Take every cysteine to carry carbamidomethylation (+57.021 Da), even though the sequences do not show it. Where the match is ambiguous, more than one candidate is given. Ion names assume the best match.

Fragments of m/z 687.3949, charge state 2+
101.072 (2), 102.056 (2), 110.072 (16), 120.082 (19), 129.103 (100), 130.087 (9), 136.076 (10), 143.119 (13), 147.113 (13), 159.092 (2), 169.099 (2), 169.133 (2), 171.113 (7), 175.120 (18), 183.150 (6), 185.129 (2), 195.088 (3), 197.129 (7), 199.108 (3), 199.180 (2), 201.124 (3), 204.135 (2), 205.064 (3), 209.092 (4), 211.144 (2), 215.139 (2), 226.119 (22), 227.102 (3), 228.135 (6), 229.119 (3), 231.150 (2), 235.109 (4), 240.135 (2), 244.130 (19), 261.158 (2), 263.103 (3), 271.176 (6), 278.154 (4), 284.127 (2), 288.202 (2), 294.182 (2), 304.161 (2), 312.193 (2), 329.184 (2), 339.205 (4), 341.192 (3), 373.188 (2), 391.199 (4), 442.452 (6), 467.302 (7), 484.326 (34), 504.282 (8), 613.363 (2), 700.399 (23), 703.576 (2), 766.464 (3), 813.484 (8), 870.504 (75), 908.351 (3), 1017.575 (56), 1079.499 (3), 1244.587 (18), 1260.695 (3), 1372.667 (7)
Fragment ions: y1 at 175.120, y2 at 288.202, y4 at 484.326, y5 at 613.363, y6 at 700.399, y7 at 813.484, y8 at 870.504, y9 at 1017.575, y11 at 1260.695, b2 at 229.119, b4 at 504.282, y2-NH3 at 271.176, y4-NH3 at 467.302, b3-H2O at 339.205, b6-NH3++ at 329.184, a2 at 201.124, int(GL-CO) at 143.119, int(PV-CO) at 169.133, int(GL) at 171.113, int(PV) at 197.129, int(EP-CO) at 199.108, int(EP-H2O) at 209.092, int(EP) at 227.102, int(DK) at 244.130, int(DKF) at 391.199, imm. E at 102.056, imm. F at 120.082
Peptide candidates:
  IDKFGLSEPVIR (0.98)
Chemical formula: C63H104N16O18; Theoretical neutral mass: 1372.7715 Da; Precursor error: +2.8 ppm; Backbone bonds with an ion: 10 of 11; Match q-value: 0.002; Protein match: Protein translocase subunit SecD (secD, A0A0B7H0V4); Protein positions: 192-203; Measured neutral mass: 1372.775 Da

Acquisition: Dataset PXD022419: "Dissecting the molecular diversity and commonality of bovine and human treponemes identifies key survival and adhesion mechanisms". Conditions of this sample: material: cell pellet. Proteolysis was carried out with trypsin. Mass spectrometer: Q Exactive.